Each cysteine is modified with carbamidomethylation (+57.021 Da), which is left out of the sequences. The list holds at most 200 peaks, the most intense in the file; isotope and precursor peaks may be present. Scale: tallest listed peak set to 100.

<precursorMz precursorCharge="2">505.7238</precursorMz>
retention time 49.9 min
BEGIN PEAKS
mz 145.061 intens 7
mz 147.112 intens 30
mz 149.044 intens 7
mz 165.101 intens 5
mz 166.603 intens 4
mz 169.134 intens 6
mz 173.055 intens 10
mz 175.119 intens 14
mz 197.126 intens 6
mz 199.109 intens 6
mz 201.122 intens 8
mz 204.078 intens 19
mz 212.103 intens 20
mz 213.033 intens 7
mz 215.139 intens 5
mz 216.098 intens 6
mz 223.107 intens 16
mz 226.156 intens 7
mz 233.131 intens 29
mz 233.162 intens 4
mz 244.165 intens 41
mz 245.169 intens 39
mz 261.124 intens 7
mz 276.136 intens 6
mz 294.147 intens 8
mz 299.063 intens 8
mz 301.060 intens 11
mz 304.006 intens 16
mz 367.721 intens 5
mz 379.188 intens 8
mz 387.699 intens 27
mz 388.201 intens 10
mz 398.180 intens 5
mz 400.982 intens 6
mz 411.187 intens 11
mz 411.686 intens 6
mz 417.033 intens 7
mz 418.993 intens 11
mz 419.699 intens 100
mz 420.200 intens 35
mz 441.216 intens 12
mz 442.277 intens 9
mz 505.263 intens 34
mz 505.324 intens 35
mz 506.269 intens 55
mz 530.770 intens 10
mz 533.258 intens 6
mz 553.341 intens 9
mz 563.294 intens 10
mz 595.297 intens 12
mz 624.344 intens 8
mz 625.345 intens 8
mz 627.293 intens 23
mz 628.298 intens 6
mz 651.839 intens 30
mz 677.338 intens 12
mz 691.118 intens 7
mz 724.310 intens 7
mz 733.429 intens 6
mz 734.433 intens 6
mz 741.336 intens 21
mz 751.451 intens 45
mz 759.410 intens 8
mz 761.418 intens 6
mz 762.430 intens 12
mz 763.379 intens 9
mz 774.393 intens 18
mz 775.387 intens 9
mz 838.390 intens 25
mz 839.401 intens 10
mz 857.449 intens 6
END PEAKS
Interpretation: GDPNWFM(ox)K (confident, 99%)
Elemental formula: C46H63N11O13S
Precursor mass error: +0.3 ppm
Explained intensity: 37%
Bond coverage: 6 of 7
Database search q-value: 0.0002
Source protein: Transgelin (TAGLN, Q9TS87)
Protein positions: 147-154
Order taken from the database: G1-D2
Annotation:
419.699	y6++
420.200	y6++ 13C
147.112	y1+
387.699	y6-CH4SO++
838.390	y6+
627.293	y4+
741.336	y5+
774.393	y6-CH4SO+
677.338	y5-CH4SO+
441.216	y3+
411.187	y6-NH3++
388.201	y6-CH4SO++ 13C
563.294	y4-CH4SO+
173.055	b2+
294.147	y2+
145.061	a2+
724.310	y5-NH3+
276.136	y2-H2O+
628.298	y4+ 13C
411.686	y6-NH3++ 13C
398.180	PNW internal

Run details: Source species: Bos taurus. Sample details: material: hypothalamic arcuate nucleus. Enzyme: trypsin. Instrument: Q Exactive HF (fragmentation by HCD).